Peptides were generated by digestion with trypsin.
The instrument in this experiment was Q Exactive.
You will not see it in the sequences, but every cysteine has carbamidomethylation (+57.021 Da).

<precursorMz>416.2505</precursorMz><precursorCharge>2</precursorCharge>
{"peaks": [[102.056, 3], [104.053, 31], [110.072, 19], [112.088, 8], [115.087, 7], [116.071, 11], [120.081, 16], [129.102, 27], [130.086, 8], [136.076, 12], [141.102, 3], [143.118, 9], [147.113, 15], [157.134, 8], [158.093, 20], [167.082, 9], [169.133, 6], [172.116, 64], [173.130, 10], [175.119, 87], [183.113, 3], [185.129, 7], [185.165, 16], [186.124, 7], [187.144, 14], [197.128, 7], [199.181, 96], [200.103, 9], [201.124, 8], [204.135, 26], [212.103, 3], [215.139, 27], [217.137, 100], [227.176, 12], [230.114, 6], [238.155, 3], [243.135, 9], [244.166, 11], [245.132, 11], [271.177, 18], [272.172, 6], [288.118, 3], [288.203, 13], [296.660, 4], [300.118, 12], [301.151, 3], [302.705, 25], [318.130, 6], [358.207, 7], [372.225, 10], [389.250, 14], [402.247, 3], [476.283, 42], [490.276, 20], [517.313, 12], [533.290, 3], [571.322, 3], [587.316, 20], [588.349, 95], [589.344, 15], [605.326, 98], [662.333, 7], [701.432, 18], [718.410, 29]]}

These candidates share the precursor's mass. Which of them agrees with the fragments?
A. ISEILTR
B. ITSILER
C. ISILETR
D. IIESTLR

Option D. The b and y ions that match come to 4 for A, 3 for B, 3 for C and 7 for D.

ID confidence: confident, 99%
Fragment matches: y5 = 605.326; a2 = 199.181; y1 = 175.119; y4 = 476.283; y6 = 718.410; y1-NH3 = 158.093; y5-H2O = 587.316; y2-NH3 = 271.177; y3 = 389.250; y2 = 288.203; b2 = 227.176; internal EST-H2O = 300.118; y3-NH3 = 372.225; imm(R-NH3) = 112.088; internal EST = 318.130; imm(E) = 102.056